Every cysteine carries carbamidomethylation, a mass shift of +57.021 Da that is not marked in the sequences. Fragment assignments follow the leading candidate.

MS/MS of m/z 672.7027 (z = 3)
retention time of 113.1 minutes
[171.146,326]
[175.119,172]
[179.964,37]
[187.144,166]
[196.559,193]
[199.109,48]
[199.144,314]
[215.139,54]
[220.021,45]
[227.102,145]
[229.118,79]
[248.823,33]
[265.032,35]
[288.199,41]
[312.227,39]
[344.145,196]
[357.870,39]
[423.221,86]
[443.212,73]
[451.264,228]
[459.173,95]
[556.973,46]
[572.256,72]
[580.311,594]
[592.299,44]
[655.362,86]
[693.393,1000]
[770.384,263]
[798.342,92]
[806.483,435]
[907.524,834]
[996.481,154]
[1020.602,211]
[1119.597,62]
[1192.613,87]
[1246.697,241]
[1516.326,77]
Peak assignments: {"171.15": "a2", "175.12": "y1", "187.14": "internal-IT-CO", "199.11": "internal-PE-CO", "199.14": "b2", "215.14": "internal-IT", "227.10": "internal-PE", "229.12": "internal-LD", "288.20": "y2", "312.23": "b3", "344.15": "internal-LDD", "443.21": "internal-VLDD", "451.26": "y3", "459.17": "internal-DDID", "580.31": "y4", "655.36": "b6", "693.39": "y5", "770.38": "b7", "806.48": "y6", "907.52": "y7", "996.48": "b9", "1020.60": "y8", "1192.61": "b11-H2O", "1246.70": "y10"}
Putative peptide: VVLDDIDPEITLLEYLR - 0.99
Intensity explained: 87%; Bonds covered: 12 of 16; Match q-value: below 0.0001; Species: Sordaria macrospora

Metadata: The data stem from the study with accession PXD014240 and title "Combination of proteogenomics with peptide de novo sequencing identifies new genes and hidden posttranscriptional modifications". The sample was prepared from Sordaria macrospora. Sample details: strain: R19027 (wild type); genotype: wild type; genome: PRJNA391581; material: mycelium; time: 7 days; medium: BMM liquid medium; method: trypsin digestion, pH 8. The proteins underwent trypsin digestion.